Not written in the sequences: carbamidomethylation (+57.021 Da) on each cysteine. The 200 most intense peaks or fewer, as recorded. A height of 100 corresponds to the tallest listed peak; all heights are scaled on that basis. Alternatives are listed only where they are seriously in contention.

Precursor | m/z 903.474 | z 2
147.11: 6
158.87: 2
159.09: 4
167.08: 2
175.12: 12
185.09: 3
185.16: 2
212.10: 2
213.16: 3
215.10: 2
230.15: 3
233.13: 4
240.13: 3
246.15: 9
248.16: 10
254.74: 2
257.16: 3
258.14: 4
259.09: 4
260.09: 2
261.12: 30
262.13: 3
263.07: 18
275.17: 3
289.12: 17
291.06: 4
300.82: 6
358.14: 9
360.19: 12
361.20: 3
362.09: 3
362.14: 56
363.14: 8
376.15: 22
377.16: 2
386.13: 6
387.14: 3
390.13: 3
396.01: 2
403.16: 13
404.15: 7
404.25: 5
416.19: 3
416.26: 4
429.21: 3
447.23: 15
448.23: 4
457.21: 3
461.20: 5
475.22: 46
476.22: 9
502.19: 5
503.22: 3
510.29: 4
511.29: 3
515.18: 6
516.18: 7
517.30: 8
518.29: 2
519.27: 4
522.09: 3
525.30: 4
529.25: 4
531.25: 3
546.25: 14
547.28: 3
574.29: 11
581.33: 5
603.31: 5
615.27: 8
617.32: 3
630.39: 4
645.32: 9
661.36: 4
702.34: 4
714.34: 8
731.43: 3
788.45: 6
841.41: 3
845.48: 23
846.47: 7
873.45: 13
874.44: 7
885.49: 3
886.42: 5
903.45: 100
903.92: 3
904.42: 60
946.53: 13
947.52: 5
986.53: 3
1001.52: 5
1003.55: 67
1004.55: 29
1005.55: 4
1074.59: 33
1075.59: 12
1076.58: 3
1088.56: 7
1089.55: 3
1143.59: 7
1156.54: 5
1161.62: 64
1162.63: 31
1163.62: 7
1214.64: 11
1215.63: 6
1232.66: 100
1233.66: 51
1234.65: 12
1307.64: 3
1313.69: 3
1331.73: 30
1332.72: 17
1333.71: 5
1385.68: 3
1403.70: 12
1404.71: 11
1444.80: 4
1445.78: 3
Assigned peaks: 1232.66 = y14, 1003.55 = y11, 1161.62 = y13, 362.14 = b3, 1233.66 = y14+i, 475.22 = b4, 1074.59 = y12, 1162.63 = y13+i, 261.12 = int. M[+15.9949]L, 1331.73 = y15, 1004.55 = y11+i, 845.48 = y9, 376.15 = int. DM[+15.9949]L, 263.07 = int. DM[+15.9949], 1332.72 = y15+i, 447.23 = a4, 946.53 = y10, 360.19 = int. M[+15.9949]LV, 1075.59 = y12+i, 175.12 = y1, 1214.64 = y14-18, 574.29 = b5, 645.32 = b6, 246.15 = y2, 476.22 = b4+i, 517.30 = y5, 714.34 = b7-18, 363.14 = b3+i, 1143.59 = y13-18, 788.45 = y8, 1215.63 = y14-18+i, 581.33 = b6-64, 1005.55 = y11+2i, 630.39 = y6, 416.26 = y4, 258.14 = int. VAS, 233.13 = int. M[+15.9949]L-28, 1444.80 = y16, 510.29 = b5-64, 448.23 = a4+i, 240.13 = int. VAS-18, 213.16 = int. LV, 262.13 = int. M[+15.9949]L+i, 986.53 = y11-17, 731.43 = y7, 457.21 = b4-18, 215.10 = b2, 185.16 = int. LV-28, 377.16 = int. DM[+15.9949]L+i
Proposed peptide: VDM[+15.9949]LVASAGTGGTITGIAR
Reliability: 0.99
Other contenders: n/a
Modified residues: oxidation on M3
Molecular formula: C75H132N22O27S
Bonds covered: 16 of 18
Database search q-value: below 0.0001
Protein match: Cystathionine beta-synthase (Cbs, P32232)
Protein positions: 245-263

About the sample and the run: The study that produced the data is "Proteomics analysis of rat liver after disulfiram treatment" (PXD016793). Organism(s): Rattus norvegicus. The sample: strain: Sprague-Dawley; material: liver; treatment: disulfiram; dose: 100 mg/kg body weight; medium: standard diet; time: 12 weeks. The proteins underwent trypsin digestion. Acquired on Q Exactive with HCD.